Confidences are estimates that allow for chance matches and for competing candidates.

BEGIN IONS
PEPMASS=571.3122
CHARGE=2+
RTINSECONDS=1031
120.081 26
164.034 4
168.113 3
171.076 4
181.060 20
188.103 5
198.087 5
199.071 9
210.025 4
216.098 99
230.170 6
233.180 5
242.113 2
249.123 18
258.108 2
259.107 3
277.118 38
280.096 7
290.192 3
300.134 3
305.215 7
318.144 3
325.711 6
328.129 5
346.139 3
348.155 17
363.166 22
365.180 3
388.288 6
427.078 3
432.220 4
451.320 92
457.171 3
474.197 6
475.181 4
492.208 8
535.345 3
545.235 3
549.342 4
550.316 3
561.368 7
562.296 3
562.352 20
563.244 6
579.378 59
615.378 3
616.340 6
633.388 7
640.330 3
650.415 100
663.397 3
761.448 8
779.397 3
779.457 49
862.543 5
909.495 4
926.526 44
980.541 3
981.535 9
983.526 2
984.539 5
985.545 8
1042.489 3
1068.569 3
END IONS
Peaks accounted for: 451.320 is y1 +K[TMTpro], 579.378 is y2 +Q, 650.415 is y3 +A, 779.457 is y4 +E, 926.526 is y5 +F, 216.098 is b2 +SQ, 363.166 is b3 +F, 492.208 is b4 +E, 563.244 is b5 +A, 561.368 is y2-H2O, 562.352 is y2-NH3, 633.388 is y3-NH3, 761.448 is y4-H2O, 909.495 is y5-NH3, 198.087 is b2-H2O, 199.071 is b2-NH3, 346.139 is b3-NH3, 474.197 is b4-H2O, 475.181 is b4-NH3, 545.235 is b5-H2O, 188.103 is a2, 249.123 is internal-FE-CO, 259.107 is internal-FE-H2O, 277.118 is internal-FE, 348.155 is internal-FEA, 120.081 is imm(F), 305.215 is cleaved tag
Proposed peptide: SQFEAQK[TMTpro] (high, 99%)
Modified residues: a TMTpro tag on K7
Elemental formula: C44[13C]7H81N11[15N]2O16
Theoretical neutral mass: 1140.6100 Da
Cleavages seen: 5 of 6
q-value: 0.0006
Protein match: Isocitrate dehydrogenase [NADP] cytoplasmic (Idh1, O88844)
Taxon: Mus musculus
Residues whose order the peaks leave open: S1-Q2

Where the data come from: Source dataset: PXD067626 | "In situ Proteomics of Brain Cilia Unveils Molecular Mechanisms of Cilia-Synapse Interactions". Taxon: Mus musculus. Conditions of this sample: extract: streptavidin-enriched biotinylated proteins; fraction: fraction 2. The digestion used trypsin. For these spectra the fragmentation method was HCD.